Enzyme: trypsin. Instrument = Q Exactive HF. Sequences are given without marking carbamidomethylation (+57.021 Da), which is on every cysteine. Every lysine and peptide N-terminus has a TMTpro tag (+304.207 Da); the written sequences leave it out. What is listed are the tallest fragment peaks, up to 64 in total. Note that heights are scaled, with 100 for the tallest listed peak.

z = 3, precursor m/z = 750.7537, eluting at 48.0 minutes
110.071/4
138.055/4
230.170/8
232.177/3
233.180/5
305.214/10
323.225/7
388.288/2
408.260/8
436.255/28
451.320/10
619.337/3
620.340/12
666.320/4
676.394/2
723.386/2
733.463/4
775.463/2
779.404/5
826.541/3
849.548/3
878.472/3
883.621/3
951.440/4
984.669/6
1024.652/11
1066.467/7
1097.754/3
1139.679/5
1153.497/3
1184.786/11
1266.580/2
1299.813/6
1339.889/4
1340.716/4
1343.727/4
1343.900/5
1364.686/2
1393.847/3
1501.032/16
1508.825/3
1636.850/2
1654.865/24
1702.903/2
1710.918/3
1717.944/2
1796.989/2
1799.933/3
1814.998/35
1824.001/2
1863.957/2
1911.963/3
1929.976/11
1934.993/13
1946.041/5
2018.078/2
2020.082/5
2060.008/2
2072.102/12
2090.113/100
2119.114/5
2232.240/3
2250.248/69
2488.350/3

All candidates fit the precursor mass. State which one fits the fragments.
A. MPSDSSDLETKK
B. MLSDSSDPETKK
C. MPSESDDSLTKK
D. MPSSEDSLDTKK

C fits best.

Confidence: firm
Interpreted peaks:
mz,ion
451.320,y1
883.621,y2
984.669,y3
1097.754,y4
1184.786,y5
1299.813,y6
1717.944,y10
1814.998,y11
436.255,b1
620.340,b3
951.440,b6
1066.467,b7
1153.497,b8
1266.580,b9
1799.933,b11
1796.989,y11-H2O
408.260,a1
2250.248,precursor
305.214,tag ion